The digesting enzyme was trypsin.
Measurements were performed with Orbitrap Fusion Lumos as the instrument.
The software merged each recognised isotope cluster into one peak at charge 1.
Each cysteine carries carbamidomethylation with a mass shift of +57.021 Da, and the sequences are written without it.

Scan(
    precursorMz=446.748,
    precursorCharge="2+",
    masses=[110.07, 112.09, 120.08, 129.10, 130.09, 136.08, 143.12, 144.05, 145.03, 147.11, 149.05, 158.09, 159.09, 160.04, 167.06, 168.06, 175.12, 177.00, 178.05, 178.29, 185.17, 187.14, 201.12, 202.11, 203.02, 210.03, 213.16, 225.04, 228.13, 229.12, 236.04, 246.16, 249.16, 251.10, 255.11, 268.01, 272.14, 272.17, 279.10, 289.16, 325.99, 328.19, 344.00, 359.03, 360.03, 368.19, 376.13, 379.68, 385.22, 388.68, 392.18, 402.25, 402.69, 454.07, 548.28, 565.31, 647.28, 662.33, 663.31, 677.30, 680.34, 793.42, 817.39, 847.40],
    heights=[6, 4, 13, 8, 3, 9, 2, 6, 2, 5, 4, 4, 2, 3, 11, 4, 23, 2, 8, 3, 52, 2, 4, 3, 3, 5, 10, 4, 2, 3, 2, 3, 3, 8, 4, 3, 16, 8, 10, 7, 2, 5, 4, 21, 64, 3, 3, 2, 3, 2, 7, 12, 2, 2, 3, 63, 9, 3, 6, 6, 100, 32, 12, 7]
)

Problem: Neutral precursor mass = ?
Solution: Neutral mass = 2 × (m/z − 1.00728) = 891.481 Da.

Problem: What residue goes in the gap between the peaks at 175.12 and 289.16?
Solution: The match is asparagine (N): gap 114.04, residue mass 114.04.

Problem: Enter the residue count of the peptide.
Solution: Length: 7 residues.

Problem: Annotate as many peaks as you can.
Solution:
- immonium R-NH3, 112.09
- immonium Y, 136.08
- y1-NH3, 158.09
- y1, 175.12
- a2, 185.17
- internal LD-CO, 201.12
- b2, 213.16
- internal IN, 228.13
- internal LD, 229.12
- internal DY-CO, 251.10
- y2-NH3, 272.14
- internal DY, 279.10
- y2, 289.16
- b3, 328.19
- y3-NH3, 385.22
- internal LDY, 392.18
- y3, 402.25
- y4-NH3, 548.28
- y4, 565.31
- y5-H2O, 662.33
- y5-NH3, 663.31
- y5, 680.34
- y6, 793.42

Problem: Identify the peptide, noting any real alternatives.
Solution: VLDYINR
Match confidence: confident